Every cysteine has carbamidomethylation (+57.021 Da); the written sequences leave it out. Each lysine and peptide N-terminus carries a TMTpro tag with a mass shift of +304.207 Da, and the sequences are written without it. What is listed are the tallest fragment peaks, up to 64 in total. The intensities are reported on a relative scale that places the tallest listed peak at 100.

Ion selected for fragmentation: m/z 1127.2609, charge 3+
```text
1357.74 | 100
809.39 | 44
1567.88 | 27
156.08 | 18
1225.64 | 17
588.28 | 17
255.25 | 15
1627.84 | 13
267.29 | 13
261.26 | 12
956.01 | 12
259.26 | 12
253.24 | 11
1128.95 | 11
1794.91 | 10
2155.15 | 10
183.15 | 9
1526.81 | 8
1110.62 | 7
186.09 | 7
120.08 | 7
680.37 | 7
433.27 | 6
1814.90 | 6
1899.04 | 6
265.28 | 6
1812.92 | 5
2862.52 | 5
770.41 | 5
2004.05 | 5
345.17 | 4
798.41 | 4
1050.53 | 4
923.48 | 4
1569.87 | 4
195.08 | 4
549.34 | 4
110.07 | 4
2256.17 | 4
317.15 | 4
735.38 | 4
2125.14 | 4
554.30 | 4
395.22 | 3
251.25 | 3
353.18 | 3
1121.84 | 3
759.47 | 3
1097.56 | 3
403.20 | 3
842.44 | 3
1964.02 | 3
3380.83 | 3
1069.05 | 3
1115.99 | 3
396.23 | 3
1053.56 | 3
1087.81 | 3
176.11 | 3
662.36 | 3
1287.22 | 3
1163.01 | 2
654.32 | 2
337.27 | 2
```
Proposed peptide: LSSSFGNLDPFGTGQPLPPLQIPQQTAQH (0.90)
Mods: only the fixed ones
Formula: C146[13C]7H236N38[15N]2O46
Error: +2.2 ppm
Backbone bonds with an ion: 9 of 28
Observed mass: 3378.761 Da
Peptide ends: one end was not made by the enzyme
Order taken from the database: L1-L8, P10-F11, G12-T13, G14-Q15, P16-L17, P18-L20, Q21-I22, P23-Q28
Peak labels: 110.07 imm H; 120.08 imm F; 156.08 y1; 186.09 int(GQ); 396.23 int(GQPL); 549.34 int(PPLQI); 588.28 int(PFGTGQ); 809.39 y7; 956.01 y18²⁺; 1050.53 y9; 1069.05 y20-H2O²⁺; 1110.62 b8; 1225.64 b9; 1357.74 y12; 1567.88 y14; 1627.84 b13; 1794.91 b15-H2O; 1812.92 b15; 2155.15 y20

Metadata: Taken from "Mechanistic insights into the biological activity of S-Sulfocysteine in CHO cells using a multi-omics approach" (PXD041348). The biological material was derived from Cricetulus griseus. Experimental condition: run type: fraction series; strain: CHO-K1 GS; material: cells; extract: tryptic peptides, high pH reversed-phase fraction; fraction: fraction 4. enzyme=trypsin. Instrument of acquisition: timsTOF Pro.